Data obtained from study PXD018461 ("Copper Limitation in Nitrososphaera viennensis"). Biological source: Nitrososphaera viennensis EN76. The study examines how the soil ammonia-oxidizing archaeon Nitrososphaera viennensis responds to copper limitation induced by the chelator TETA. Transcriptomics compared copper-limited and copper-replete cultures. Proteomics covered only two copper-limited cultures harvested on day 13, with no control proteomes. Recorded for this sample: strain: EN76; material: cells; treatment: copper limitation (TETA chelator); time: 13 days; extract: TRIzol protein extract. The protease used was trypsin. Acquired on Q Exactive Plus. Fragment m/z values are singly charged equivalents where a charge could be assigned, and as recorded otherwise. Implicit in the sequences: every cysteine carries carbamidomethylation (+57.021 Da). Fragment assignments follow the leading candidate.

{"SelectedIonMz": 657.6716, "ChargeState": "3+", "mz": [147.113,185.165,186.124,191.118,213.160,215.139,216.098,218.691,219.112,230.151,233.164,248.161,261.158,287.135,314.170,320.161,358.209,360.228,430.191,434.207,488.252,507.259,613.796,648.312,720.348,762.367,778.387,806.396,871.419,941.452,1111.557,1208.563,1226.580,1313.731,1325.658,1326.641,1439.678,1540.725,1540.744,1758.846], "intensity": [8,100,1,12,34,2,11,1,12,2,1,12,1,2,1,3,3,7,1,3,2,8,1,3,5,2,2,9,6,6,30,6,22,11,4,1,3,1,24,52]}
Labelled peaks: 147.113 -> y1 +K, 248.161 -> y2 +T, 507.259 -> y4 +MQ, 778.387 -> y6 +RD, 941.452 -> y7 +Y, 1111.557 -> y9 +GI, 1226.580 -> y10 +D, 613.796 -> y10^2, 1325.658 -> y11 +V, 720.348 -> y12^2 +N, 1540.744 -> y13 +T, 806.396 -> y14^2 +A, 1758.846 -> y15 +F, 213.160 -> b2 +VI, 360.228 -> b3 +F, 230.151 -> y2-H2O, 358.209 -> y3-H2O, 1208.563 -> y10-H2O, 762.367 -> y13-NH3^2, 871.419 -> y15-NH3^2, 185.165 -> a2, 191.118 -> internal FA-CO, 216.098 -> internal TN, 219.112 -> internal FA, 233.164 -> internal IF-CO, 261.158 -> internal IF, 287.135 -> internal ATN, 320.161 -> internal FAT, 430.191 -> internal TNVD, 434.207 -> internal FATN
ID: VIFATNVDGIYRDMQTK
Confidence in the match: 0.99
Molecular formula: C87H139N23O27S; Monoisotopic mass: 1969.9931 Da; Share of listed intensity explained: 94%; Cleavages seen: 12 of 16; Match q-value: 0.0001; Protein: Isopentenyl phosphate kinase (NVIE_008070, A0A060HED0); Protein positions: 166-182; Observed mass: 1969.993 Da